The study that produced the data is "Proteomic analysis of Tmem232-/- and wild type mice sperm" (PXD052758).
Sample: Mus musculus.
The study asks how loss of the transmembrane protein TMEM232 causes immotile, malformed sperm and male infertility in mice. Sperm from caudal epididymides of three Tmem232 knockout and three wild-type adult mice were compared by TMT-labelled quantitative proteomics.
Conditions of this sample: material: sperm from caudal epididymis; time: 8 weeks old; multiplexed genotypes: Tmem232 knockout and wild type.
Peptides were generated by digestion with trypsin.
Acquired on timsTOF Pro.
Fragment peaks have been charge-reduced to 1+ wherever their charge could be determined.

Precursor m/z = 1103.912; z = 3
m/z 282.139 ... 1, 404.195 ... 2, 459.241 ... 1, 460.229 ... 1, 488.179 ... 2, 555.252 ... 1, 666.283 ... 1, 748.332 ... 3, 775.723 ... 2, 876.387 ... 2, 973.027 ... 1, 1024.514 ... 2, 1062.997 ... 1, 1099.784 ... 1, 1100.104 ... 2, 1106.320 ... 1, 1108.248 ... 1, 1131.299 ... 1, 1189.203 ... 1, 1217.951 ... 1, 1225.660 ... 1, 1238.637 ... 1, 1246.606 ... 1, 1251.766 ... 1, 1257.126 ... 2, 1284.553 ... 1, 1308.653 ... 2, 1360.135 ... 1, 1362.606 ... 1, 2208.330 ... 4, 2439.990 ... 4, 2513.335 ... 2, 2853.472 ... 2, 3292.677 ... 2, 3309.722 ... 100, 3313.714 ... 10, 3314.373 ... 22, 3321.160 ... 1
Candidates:
  LKGC(cam)PNEPNFGSLSALVYQHSVIPLALPC(cam)K (weak)
Observed mass: 3308.714 Da
Fragment annotation:
404.195	y3
459.241	b4
1284.553	b12-17
3309.722	p